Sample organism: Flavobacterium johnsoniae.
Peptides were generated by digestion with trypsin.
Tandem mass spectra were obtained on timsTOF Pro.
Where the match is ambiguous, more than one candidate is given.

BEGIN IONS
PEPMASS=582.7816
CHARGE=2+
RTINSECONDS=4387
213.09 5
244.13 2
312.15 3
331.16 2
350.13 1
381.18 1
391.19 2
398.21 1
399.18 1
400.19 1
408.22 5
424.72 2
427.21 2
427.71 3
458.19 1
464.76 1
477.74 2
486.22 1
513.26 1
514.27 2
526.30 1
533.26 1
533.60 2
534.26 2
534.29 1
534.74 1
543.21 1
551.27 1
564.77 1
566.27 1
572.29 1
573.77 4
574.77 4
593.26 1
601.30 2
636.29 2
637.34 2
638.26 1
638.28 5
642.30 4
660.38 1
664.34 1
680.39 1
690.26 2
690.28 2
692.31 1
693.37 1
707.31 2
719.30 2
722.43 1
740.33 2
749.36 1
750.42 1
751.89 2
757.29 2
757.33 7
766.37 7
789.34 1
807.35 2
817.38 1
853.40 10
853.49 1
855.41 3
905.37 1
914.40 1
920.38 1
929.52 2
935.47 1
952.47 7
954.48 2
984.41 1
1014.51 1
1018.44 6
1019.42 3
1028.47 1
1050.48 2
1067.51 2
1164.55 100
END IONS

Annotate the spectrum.
y3	408.22
y5	638.28
y6	766.37
y7	853.40
y7++	427.21
y8	952.47
y9	1067.51
y9++	534.26
b2	213.09
b3	312.15
b4	399.18
b6	642.30
b7	757.33
b9	1018.44
y2-NH3	244.13
y6-NH3	749.36
y9-NH3	1050.48
b4-H2O	381.18
precursor-H2O++	573.77
precursor	1164.55
internal-SKD	331.16

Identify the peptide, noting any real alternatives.
PDVSKDDFNK [high, 99%]